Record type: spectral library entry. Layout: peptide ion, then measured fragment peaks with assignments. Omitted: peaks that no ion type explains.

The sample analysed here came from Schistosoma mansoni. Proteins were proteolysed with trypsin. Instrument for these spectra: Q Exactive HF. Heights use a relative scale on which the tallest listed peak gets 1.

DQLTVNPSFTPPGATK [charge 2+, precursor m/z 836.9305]
120.080	0.06 <Imm-F>
129.102	0.04 <y1-H2O+>
244.092	0.40 <b2+>
323.171	0.03 <PPGA internal>
357.176	0.10 <b3+>
440.212	0.23 <b4-H2O+>
458.222	0.04 <b4+>
473.271	0.09 <y5+>
539.281	0.11 <b5-H2O+>
552.314	0.10 <y6-H2O+>
570.323	1.00 <y6+>
671.372	0.10 <y7+>
818.442	0.04 <y8+>
984.513	0.03 <y10-H2O+>
1002.520	0.57 <y10+>
1116.572	0.18 <y11+>
1215.627	0.05 <y12+>
1316.681	0.03 <y13+>
Match confidence: 99%

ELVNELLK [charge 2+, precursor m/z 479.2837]
72.081	0.68 <Imm-V>
84.045	0.13 <Imm-E-H2O>
84.081	0.19 <Imm-K-NH3>
86.097	1.00 <Imm-L/I>
102.055	0.10 <a1+>
129.102	0.25 <y1-H2O+>
130.086	0.07 <y1-NH3+>
147.113	0.16 <y1+>
214.118	0.05 <VN internal>
215.138	0.26 <a2+>
243.133	0.04 <b2+>
244.093	0.10 <NE internal>
260.196	0.16 <y2+>
343.160	0.06 <VNE internal>
357.177	0.12 <NEL internal>
373.279	0.05 <y3+>
567.276	0.04 <b5-H2O+>
599.340	0.06 <y5-NH3+>
616.364	0.43 <y5+>
715.433	0.34 <y6+>
Match confidence: 99%

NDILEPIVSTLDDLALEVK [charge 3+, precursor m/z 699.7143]
147.112	0.12 <y1+>
183.148	0.46 <PI-CO internal>
201.123	0.09 <DI-CO internal>
202.081	0.13 <a2+>
211.142	0.17 <PI internal>
229.118	0.09 <DI internal>
230.077	0.54 <b2+>
243.134	0.12 <LE internal>
246.181	0.26 <y2+>
310.211	0.10 <PIV internal>
343.160	0.61 <b3+>
357.212	0.15 <y3-H2O+>
453.270	0.09 <ILEP internal>
456.246	0.14 <b4+>
488.312	0.10 <y4+>
559.344	0.19 <y5+>
585.286	0.19 <b5+>
672.423	0.11 <y6+>
787.456	0.12 <y7+>
795.422	0.11 <b7+>
902.479	1.00 <y8+>
1203.648	0.25 <y11+>
Match confidence: 99%

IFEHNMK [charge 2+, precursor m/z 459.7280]
84.081	0.14 <Imm-K-NH3>
86.097	1.00 <Imm-L/I>
104.053	0.03 <Imm-M>
110.072	0.12 <Imm-H>
120.081	0.35 <Imm-F>
129.102	0.13 <y1-H2O+>
130.086	0.07 <y1-NH3+>
147.112	0.09 <y1+>
233.164	0.13 <a2+>
252.108	0.03 <HN internal>
267.108	0.02 <EH internal>
381.151	0.05 <EHN internal>
392.195	0.15 <y3+>
414.177	0.03 <FEH internal>
528.220	0.07 <FEHN internal>
529.254	0.14 <y4+>
640.287	0.08 <y5-H2O+>
658.295	0.17 <y5+>
788.339	0.03 <y6-NH3+>
805.365	0.18 <y6+>
Match confidence: 99%

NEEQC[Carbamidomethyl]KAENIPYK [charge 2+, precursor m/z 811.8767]
129.102	1.00 <y1-H2O+>
136.075	0.07 <Imm-Y>
147.113	0.22 <y1+>
216.098	0.08 <a2+>
244.092	0.11 <b2+>
310.176	0.18 <y2+>
407.229	0.73 <y3+>
617.301	0.10 <y10-NH3++>
834.439	0.09 <y7+>
1103.444	0.13 <b9+>
1216.533	0.08 <b10+>
1250.617	0.08 <y10+>
Match confidence: 99%